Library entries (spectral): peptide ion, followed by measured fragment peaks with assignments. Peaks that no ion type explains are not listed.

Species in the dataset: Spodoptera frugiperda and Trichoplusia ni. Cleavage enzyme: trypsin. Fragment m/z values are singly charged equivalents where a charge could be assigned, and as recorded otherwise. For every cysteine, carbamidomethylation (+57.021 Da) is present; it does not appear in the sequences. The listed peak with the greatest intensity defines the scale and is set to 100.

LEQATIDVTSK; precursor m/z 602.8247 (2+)
129.102 13 y1-H2O
147.112 19 y1
215.139 100 a2
243.133 50 b2
335.193 47 y3
371.192 28 b3
549.286 40 y5
662.372 34 y6
763.415 76 y7
834.451 71 y8
944.498 74 y9-H2O
945.488 43 y9-NH3
962.521 60 y9
Reliability: near certain, 99%

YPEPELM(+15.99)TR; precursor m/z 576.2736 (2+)
136.076 13 imm. Y
175.119 2 y1
199.108 14 PE-CO internal
209.093 2 PE-H2O internal
227.103 22 PE internal
233.128 11 a2
261.124 13 b2
276.167 2 y2
372.158 1 b3-H2O
390.165 10 b3
423.204 3 y3
472.287 1 y4-CH4SO
485.738 2 y8-H2O(2+)
536.287 7 y4
544.272 3 p-CH4SO(2+)
665.330 4 y5
698.385 40 y6-CH4SO
762.382 100 y6
827.428 15 y7-CH4SO
873.408 4 y7-H2O
891.426 21 y7
924.479 6 y8-CH4SO
988.479 22 y8
Reliability: near certain, 99%

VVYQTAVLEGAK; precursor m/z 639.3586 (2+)
129.102 8 y1-H2O
136.076 48 imm. Y
147.113 11 y1
171.150 59 a2
199.144 36 b2
275.172 8 y3
292.130 28 YQ internal
517.301 12 y5
616.366 8 y6
687.402 30 y7
788.455 61 y8
899.489 11 y9-NH3
916.502 28 y9
1079.578 100 y10
Reliability: near certain, 99%